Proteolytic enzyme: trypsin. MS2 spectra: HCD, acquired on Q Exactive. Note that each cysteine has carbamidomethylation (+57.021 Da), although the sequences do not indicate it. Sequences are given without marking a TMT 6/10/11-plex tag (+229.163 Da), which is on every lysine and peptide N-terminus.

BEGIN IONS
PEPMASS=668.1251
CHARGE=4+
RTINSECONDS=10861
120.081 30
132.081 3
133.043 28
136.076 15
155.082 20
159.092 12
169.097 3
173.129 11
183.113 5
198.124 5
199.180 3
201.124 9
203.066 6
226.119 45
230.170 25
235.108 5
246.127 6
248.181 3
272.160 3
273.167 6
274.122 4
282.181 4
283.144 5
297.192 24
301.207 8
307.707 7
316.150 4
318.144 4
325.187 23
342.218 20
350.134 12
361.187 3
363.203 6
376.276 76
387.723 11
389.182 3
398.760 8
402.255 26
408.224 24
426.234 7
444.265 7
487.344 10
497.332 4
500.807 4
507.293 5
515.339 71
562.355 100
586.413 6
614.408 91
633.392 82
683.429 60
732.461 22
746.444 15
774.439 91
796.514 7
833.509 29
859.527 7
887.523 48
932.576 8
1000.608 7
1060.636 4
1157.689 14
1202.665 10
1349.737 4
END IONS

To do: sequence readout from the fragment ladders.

The precursor has m/z 668.1251 and charge 4+, which gives a neutral mass of 2668.471 Da.

y series, C-terminal end first, starting from the mass of water plus a proton (19.018):
y1 376.276: +357.258 = K(+229.16)
y2 562.355: +186.079 = W
y3 633.392: +71.037 = A
y4 732.461: +99.069 = V
y5 833.509: +101.048 = T
y6 932.576: +99.067 = V
y 1060.636: +128.060 = perhaps Q, or A + G (order unknown)
y 1157.689: +97.053 = P
Step from the last y ion to MH+: 1511.79 = an unassigned stretch

b ions, from the N-terminus, starting at a proton (1.007):
b1 301.207: +300.200 = A with the terminal +229.16
b2 402.255: +101.048 = T
b3 515.339: +113.084 = L/I
b4 614.408: +99.069 = V
b5 774.439: +160.031 = C(+57.02)
b6 887.523: +113.084 = L/I
b7 1000.608: +113.085 = L/I
b9 1202.665: +202.057 = perhaps D + S (order unknown)
b10 1349.737: +147.072 = F

Between the cleavages of b 1349.737 and y 1157.689, by the precursor mass: 163.06 = Y

Result: ATLVCLL<202.057>FYP<128.060>VTVAWK, incomplete where a mass is shown. Read L as L or I.

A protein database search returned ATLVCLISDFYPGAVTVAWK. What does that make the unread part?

202.057 = SD (calculated 202.059)
128.060 = GA (calculated 128.059)
Its calculated mass is 2668.470 Da, and the precursor gives 2668.471.

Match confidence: high, 99%
Fragment matches: 120.08 = imm. F; 133.04 = imm. C(cam); 136.08 = imm. Y; 155.08 = int(PG); 159.09 = imm. W; 173.13 = int(IS-CO); 183.11 = int(IS-H2O); 201.12 = int(IS); 203.07 = int(SD); 226.12 = int(PGA); 230.17 = cleaved tag; 246.13 = int(CL-CO); 272.16 = int(AVT); 273.17 = y2-NH3^2+; 274.12 = int(CL); 301.21 = b1; 316.15 = int(ISD); 318.14 = int(YPG); 325.19 = int(PGAV); 350.13 = int(SDF); 376.28 = y1; 389.18 = int(YPGA); 402.26 = b2; 426.23 = int(PGAVT); 487.34 = a3; 497.33 = b3-H2O; 515.34 = b3; 562.36 = y2; 586.41 = a4; 614.41 = b4; 633.39 = y3; 732.46 = y4; 746.44 = a5; 774.44 = b5; 833.51 = y5; 859.53 = a6; 887.52 = b6; 932.58 = y6; 1000.61 = b7; 1060.64 = y8; 1157.69 = y9; 1202.67 = b9; 1349.74 = b10